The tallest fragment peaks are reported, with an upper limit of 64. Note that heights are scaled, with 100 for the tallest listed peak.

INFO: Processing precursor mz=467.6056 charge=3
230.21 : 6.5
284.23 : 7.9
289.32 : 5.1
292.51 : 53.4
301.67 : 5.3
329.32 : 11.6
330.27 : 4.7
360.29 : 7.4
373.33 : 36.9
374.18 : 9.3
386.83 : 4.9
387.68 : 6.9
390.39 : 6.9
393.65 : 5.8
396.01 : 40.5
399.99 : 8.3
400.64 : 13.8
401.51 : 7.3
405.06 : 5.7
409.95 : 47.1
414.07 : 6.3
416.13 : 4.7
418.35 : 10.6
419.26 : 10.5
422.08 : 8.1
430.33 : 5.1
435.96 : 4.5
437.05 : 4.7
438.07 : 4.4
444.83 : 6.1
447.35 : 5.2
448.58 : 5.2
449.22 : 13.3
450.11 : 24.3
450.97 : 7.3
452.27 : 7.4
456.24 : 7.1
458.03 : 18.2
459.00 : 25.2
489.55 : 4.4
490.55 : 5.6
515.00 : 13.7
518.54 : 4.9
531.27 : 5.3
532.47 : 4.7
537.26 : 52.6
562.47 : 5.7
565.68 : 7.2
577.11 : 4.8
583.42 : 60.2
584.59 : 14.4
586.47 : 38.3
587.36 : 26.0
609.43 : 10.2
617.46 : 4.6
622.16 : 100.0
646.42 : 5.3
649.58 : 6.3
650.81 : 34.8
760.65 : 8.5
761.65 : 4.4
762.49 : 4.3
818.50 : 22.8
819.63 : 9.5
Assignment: TGAVVHGPVPLPTR
Estimated confidence: very high
PTMs: none
Formula: C63H105N19O17
Error: +1.0 ppm
Bond coverage: 8 of 13
Measured neutral mass: 1399.795 Da
Order not shown by the fragments: V5-G7, P10-L11, P12-R14
Peaks accounted for:
230.21 : 6.5 (b3)
284.23 : 7.9 (none)
289.32 : 5.1 (none)
292.51 : 53.4 (y5(2+))
301.67 : 5.3 (none)
329.32 : 11.6 (b4)
330.27 : 4.7 (none)
360.29 : 7.4 (b8(2+))
373.33 : 36.9 (y3)
374.18 : 9.3 (y3+i)
386.83 : 4.9 (none)
387.68 : 6.9 (none)
390.39 : 6.9 (y7(2+))
393.65 : 5.8 (none)
396.01 : 40.5 (none)
399.99 : 8.3 (none)
400.64 : 13.8 (none)
401.51 : 7.3 (none)
405.06 : 5.7 (none)
409.95 : 47.1 (b9(2+))
414.07 : 6.3 (none)
416.13 : 4.7 (none)
418.35 : 10.6 (none)
419.26 : 10.5 (none)
422.08 : 8.1 (none)
430.33 : 5.1 (none)
435.96 : 4.5 (none)
437.05 : 4.7 (none)
438.07 : 4.4 (none)
444.83 : 6.1 (none)
447.35 : 5.2 (none)
448.58 : 5.2 (none)
449.22 : 13.3 (b10-H2O(2+))
450.11 : 24.3 (none)
450.97 : 7.3 (none)
452.27 : 7.4 (none)
456.24 : 7.1 (none)
458.03 : 18.2 (none)
459.00 : 25.2 (none)
489.55 : 4.4 (none)
490.55 : 5.6 (none)
515.00 : 13.7 (b11(2+))
518.54 : 4.9 (none)
531.27 : 5.3 (none)
532.47 : 4.7 (none)
537.26 : 52.6 (y10(2+))
562.47 : 5.7 (none)
565.68 : 7.2 (none)
577.11 : 4.8 (none)
583.42 : 60.2 (y5)
584.59 : 14.4 (y5+i)
586.47 : 38.3 (y11(2+))
587.36 : 26.0 (none)
609.43 : 10.2 (none)
617.46 : 4.6 (none)
622.16 : 100.0 (y12(2+))
646.42 : 5.3 (none)
649.58 : 6.3 (none)
650.81 : 34.8 (y13(2+))
760.65 : 8.5 (none)
761.65 : 4.4 (none)
762.49 : 4.3 (none)
818.50 : 22.8 (b9)
819.63 : 9.5 (b9+i)

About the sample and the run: Digest: trypsin. Fragment m/z values are accurate only to about 0.5.